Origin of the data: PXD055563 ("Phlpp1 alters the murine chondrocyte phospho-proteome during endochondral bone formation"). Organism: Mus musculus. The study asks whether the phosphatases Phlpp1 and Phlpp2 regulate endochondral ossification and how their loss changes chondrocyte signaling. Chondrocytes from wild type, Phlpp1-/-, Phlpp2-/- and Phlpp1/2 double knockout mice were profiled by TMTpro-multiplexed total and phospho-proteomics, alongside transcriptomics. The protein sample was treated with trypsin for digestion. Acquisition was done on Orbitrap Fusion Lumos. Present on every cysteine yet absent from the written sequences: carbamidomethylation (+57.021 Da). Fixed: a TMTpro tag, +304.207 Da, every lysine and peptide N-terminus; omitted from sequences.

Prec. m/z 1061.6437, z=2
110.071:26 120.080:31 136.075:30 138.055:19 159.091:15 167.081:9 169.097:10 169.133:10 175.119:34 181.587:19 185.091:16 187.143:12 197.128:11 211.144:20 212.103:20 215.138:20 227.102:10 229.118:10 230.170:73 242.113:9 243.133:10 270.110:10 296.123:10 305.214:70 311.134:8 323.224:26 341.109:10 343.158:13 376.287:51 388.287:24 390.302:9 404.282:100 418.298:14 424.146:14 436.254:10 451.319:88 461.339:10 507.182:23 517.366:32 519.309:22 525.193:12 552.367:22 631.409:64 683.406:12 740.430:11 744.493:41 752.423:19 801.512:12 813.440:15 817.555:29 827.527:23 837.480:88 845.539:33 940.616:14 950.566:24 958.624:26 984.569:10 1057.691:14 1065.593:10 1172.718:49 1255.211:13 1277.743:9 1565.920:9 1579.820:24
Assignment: VLNLTLVDLPGMTK
Estimated confidence: very strong, 99%
Theoretical neutral mass: 2121.2728 Da | Cleavages seen: 13 of 13 | From protein: Dynamin-1 (Dnm1, P39053) | Residues: 129-142 | Species: Mus musculus | Neutral mass: 2121.273 Da | Specificity: one end was not made by the enzyme | Residues the ladder does not order: none
Interpreted peaks: 404.282 -> b1, 451.319 -> y1, 837.480 -> y5, 305.214 -> cleaved tag, 631.409 -> b3, 376.287 -> a1, 1172.718 -> b8, 744.493 -> b4, 845.539 -> b5, 517.366 -> b2, 958.624 -> b6, 950.566 -> y6, 827.527 -> b5-H2O, 552.367 -> y2, 215.138 -> internal-LT, 211.144 -> internal-LP, 940.616 -> b6-H2O, 1057.691 -> b7, 187.143 -> internal-LT-CO, 683.406 -> y3, 740.430 -> y4, 197.128 -> internal-LT-H2O, 229.118 -> internal-DL, 1065.593 -> y7, 1277.743 -> y9